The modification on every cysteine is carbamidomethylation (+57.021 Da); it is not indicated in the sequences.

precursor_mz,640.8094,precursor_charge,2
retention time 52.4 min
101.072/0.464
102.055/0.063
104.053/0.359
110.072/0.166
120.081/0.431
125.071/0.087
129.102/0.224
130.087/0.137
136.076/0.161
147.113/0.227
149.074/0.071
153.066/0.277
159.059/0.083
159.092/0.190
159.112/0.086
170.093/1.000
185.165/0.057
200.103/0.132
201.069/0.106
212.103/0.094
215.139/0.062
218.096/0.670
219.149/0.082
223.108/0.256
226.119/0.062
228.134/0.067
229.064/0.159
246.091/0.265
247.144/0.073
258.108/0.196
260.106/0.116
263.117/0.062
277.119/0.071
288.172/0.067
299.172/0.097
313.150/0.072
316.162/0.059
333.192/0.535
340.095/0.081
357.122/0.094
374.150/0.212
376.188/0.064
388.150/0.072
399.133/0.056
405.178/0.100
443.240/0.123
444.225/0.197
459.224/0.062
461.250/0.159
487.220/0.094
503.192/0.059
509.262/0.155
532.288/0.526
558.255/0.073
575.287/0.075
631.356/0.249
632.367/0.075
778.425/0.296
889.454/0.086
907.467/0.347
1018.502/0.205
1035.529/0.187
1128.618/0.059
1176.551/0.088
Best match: NMQEFVAQWK (prob. 0.99)
PTMs: none
Share of listed intensity explained: 68%
Cleavages seen: 8 of 9
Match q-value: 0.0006
Residues whose order the peaks leave open: N1-M2
Explained peaks:
101.072/0.464 [immonium Q]
102.055/0.063 [immonium E]
104.053/0.359 [immonium M]
110.072/0.166 [?]
120.081/0.431 [immonium F]
125.071/0.087 [?]
129.102/0.224 [y1-H2O]
130.087/0.137 [y1-NH3]
136.076/0.161 [?]
147.113/0.227 [y1]
149.074/0.071 [?]
153.066/0.277 [?]
159.059/0.083 [?]
159.092/0.190 [immonium W]
159.112/0.086 [?]
170.093/1.000 [?]
185.165/0.057 [?]
200.103/0.132 [internal AQ]
201.069/0.106 [?]
212.103/0.094 [?]
215.139/0.062 [?]
218.096/0.670 [a2]
219.149/0.082 [internal FV-CO]
223.108/0.256 [?]
226.119/0.062 [?]
228.134/0.067 [?]
229.064/0.159 [b2-NH3]
246.091/0.265 [b2]
247.144/0.073 [internal FV]
258.108/0.196 [internal QE]
260.106/0.116 [internal MQ]
263.117/0.062 [?]
277.119/0.071 [internal EF]
288.172/0.067 [?]
299.172/0.097 [internal VAQ]
313.150/0.072 [?]
316.162/0.059 [y2-NH3]
333.192/0.535 [y2]
340.095/0.081 [?]
357.122/0.094 [b3-NH3]
374.150/0.212 [b3]
376.188/0.064 [internal EFV]
388.150/0.072 [?]
399.133/0.056 [?]
405.178/0.100 [internal QEF]
443.240/0.123 [y3-H2O]
444.225/0.197 [y3-NH3]
459.224/0.062 [?]
461.250/0.159 [y3]
487.220/0.094 [?]
503.192/0.059 [b4]
509.262/0.155 [y8-H2O²⁺]
532.288/0.526 [y4]
558.255/0.073 [?]
575.287/0.075 [?]
631.356/0.249 [y5]
632.367/0.075 [?]
778.425/0.296 [y6]
889.454/0.086 [y7-H2O]
907.467/0.347 [y7]
1018.502/0.205 [y8-NH3]
1035.529/0.187 [y8]
1128.618/0.059 [?]
1176.551/0.088 [?]

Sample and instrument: Protein cleavage by trypsin. Fragmentation by HCD.